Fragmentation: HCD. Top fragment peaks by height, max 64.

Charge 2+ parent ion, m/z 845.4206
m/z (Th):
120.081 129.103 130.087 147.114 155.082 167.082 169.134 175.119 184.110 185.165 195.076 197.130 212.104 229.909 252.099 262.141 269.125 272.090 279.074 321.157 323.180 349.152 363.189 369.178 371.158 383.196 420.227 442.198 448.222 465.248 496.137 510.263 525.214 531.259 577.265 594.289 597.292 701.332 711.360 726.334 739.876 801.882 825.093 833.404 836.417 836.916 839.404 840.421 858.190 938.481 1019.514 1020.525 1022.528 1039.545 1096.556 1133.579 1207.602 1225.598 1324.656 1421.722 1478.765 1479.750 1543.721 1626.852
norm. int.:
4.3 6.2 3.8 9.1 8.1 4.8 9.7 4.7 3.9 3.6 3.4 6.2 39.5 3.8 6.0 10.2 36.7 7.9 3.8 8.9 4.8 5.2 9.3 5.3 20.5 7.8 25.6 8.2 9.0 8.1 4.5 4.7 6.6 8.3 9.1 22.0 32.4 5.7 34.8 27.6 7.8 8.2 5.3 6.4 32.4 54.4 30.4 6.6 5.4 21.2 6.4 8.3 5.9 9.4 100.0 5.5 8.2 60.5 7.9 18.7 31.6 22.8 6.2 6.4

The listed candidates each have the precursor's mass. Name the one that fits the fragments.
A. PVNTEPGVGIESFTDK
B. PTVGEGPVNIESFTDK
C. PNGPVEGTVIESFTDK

It is C, PNGPVEGTVIESFTDK. The counts of b and y ions that match are 9 for A, 8 for B and 19 for C.

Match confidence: near certain
Marked peaks:
147.11	y1
262.14	y2
363.19	y3
510.26	y4
597.29	y5
726.33	y6
938.48	y8
1039.55	y9
1096.56	y10
1225.60	y11
1324.66	y12
1421.72	y13
711.36	y13++
739.88	y14++
212.10	b2
269.13	b3
465.25	b5
594.29	b6
1543.72	b15
129.10	y1-H2O
130.09	y1-NH3
1207.60	y11-H2O
195.08	b2-NH3
252.10	b3-NH3
349.15	b4-NH3
448.22	b5-NH3
577.27	b6-NH3
184.11	a2
836.42	p-H2O++
836.92	p-NH3++
155.08	GP internal
169.13	PV-CO internal
197.13	PV internal
383.20	GPVE internal
120.08	immonium F